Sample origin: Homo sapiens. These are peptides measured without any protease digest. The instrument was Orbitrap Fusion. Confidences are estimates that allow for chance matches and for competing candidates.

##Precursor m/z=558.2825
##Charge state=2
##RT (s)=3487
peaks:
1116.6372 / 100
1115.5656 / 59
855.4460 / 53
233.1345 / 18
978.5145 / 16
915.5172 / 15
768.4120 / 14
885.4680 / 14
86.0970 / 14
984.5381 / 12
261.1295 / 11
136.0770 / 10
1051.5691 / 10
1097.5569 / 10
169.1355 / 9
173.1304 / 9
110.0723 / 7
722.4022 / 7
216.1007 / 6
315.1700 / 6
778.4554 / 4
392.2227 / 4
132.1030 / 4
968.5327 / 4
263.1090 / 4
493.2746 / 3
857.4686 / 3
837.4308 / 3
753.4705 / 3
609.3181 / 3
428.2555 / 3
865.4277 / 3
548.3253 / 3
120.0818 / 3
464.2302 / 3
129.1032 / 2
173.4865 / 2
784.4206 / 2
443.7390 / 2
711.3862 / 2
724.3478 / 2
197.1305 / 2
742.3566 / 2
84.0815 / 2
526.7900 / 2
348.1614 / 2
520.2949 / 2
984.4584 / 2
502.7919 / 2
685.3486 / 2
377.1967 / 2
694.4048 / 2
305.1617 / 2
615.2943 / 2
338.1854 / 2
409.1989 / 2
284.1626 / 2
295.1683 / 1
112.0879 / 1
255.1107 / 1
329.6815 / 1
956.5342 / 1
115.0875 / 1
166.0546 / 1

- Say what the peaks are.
  132.1030 (y1), 295.1683 (y2), 392.2227 (y3), 548.3253 (y4), 711.3862 (y5), 768.4120 (y6), 855.4460 (y7), 968.5327 (y8), 261.1295 (b2), 348.1614 (b3), 724.3478 (b6), 837.4308 (y7-H2O), 197.1305 (b2-CH4SO), 284.1626 (b3-CH4SO), 233.1345 (a2), 1115.5656 (parent), 377.1967 (internal-GYR), 464.2302 (internal-SGYR), 86.0970 (imm. L/I), 112.0879 (imm. R-NH3), 136.0770 (imm. Y)

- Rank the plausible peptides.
  M[Oxidation]LSGYRPYL [99%]
Looks chimeric with: SLHDRIYVI (2+, m/z 558.31): 338.1854 (b3), 609.3181 (b5), 722.4022 (b6), 778.4554 (y6), 885.4680 (b7), 915.5172 (y7), 984.5381 (b8)